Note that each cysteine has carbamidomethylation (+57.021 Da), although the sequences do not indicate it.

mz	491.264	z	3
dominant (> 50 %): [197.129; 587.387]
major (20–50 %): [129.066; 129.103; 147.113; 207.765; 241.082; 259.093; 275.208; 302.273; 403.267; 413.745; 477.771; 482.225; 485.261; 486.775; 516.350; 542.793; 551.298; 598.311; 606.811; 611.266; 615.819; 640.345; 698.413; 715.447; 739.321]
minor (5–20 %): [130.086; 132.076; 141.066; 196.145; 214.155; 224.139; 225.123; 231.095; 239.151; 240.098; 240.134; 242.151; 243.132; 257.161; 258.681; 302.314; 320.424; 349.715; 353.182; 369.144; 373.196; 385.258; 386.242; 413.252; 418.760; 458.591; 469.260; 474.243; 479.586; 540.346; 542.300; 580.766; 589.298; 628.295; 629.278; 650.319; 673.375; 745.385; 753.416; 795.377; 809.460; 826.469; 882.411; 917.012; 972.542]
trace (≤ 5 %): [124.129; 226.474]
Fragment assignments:
587.387  y5
129.103  y1-H2O
606.811  y10-H2O++
611.266  b5-H2O
147.113  y1
516.350  y4
615.819  y10++
482.225  b4-H2O
275.208  y2
413.745  y7-NH3++
551.298  y9++
485.261  prec-H2O+++
486.775  y8++
715.447  y6
403.267  y3
259.093  int(EE)
739.321  b6-H2O
477.771  y8-H2O++
241.082  int(EE-H2O)
698.413  y6-NH3
225.123  b2-NH3
224.139  b2-H2O
353.182  b3-H2O
214.155  a2
972.542  y8
385.258  y3-H2O
130.086  y1-NH3
629.278  b5
386.242  y3-NH3
349.715  y6-NH3++
242.151  b2
243.132  int(LE)
257.161  int(QK)
258.681  y4++
Candidate peptides: {"QLEEEQQALQKK": "very high"}
Intensity explained: 59%
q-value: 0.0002
Protein match: Tropomyosin beta chain (TPM2, P07951)
Location: 38-49
Taxon: Homo sapiens
Measured neutral mass: 1470.770 Da

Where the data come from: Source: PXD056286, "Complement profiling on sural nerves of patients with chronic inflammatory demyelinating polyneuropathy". Source species: Homo sapiens. The protease used was trypsin. Tandem mass spectra were obtained on Q Exactive HF by means of HCD fragmentation.